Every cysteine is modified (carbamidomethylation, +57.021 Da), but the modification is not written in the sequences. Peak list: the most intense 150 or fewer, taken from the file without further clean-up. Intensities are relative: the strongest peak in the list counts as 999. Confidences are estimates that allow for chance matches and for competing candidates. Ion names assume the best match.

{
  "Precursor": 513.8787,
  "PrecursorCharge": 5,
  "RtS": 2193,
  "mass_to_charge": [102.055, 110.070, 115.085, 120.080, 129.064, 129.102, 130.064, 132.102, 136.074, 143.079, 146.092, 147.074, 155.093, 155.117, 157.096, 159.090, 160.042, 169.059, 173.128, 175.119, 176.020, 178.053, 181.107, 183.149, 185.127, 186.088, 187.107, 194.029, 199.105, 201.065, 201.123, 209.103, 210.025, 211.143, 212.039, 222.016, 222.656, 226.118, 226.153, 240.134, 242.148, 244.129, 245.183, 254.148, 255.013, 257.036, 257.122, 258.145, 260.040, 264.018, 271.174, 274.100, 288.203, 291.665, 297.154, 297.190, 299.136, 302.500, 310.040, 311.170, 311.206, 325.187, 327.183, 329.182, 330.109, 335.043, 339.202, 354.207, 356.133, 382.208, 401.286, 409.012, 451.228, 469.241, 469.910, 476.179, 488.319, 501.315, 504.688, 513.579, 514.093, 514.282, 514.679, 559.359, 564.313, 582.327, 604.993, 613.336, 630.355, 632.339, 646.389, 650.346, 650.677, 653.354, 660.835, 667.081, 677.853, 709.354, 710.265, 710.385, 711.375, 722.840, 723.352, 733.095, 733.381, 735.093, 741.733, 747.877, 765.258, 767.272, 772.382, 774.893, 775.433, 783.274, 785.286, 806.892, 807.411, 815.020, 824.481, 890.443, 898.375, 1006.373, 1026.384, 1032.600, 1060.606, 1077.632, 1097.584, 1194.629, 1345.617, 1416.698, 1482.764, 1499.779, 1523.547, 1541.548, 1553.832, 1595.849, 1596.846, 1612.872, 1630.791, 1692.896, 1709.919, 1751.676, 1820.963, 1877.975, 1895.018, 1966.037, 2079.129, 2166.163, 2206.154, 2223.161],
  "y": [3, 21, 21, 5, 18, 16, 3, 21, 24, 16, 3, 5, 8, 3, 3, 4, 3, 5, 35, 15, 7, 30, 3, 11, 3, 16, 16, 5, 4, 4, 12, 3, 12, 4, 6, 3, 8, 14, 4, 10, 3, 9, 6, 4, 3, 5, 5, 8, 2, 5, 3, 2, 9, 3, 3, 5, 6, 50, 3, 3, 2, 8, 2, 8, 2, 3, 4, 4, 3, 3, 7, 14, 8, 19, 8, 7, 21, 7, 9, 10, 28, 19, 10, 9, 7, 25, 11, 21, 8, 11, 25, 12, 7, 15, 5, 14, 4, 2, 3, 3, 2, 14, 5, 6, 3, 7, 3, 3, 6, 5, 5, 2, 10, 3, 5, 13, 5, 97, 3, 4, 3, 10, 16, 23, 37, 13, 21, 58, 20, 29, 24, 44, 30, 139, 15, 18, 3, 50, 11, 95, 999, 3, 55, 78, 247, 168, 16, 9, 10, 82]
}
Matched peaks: 175.12 y1, 288.20 y2, 222.66 y3 2+, 1499.78 y12, 1612.87 y13, 1709.92 y14, 613.34 y15 3+, 1895.02 y16, 632.34 y16 3+, 1966.04 y17, 2079.13 y18, 2166.16 y19, 2223.16 y20, 741.73 y20 3+, 143.08 b2, 244.13 b3, 1194.63 b13, 271.17 y2-NH3, 677.85 y11-NH3 2+, 1482.76 y12-NH3, 1595.85 y13-NH3, 1692.90 y14-NH3, 1820.96 y15-NH3, 1877.98 y16-NH3, 2206.15 y20-NH3, 226.12 b3-H2O, 325.19 b4-H2O, 382.21 b5-H2O, 469.24 b6-H2O, 582.33 b7-H2O, 653.35 b8-H2O, 710.39 b9-H2O, 115.09 a2, 129.10 int(VG-CO), 157.10 int(VG), 173.13 int(TV-CO), 183.15 int(PL-CO), 185.13 int(LA), 186.09 int(GQ), 201.12 int(TV), 211.14 int(PL), 240.13 int(TVG-H2O), 242.15 int(LQ), 257.12 int(AGQ), 258.15 int(TVG), 329.18 int(ATVG), 339.20 int(QPL), 102.06 imm(E), 159.09 imm(W), 1596.85 y13-NH3 13C
Plausible peptides:
1. AATVGSLAGQPLQERAQAWGERLR, 0.90
Molecular formula: C110H181N37O34; Monoisotopic mass: 2564.3572 Da; Precursor error: -0.0 ppm; Explained intensity: 67%; Bonds covered: 15 of 23; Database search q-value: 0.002; Observed mass: 2564.357 Da

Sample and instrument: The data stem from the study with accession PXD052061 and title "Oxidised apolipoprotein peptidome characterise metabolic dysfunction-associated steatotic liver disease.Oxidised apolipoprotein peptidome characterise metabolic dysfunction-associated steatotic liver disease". Sample from Homo sapiens. Serum extracted with two acetonitrile-based methods (low molecular weight proteomics with trypsin digestion; endogenous peptidomics); untargeted LC-MS/MS on Q Exactive, label free, analysed with PEAKS. Recorded for this sample: material: serum. The peptides under study were measured in the absence of a protease digestion step. Spectra were acquired on Q Exactive.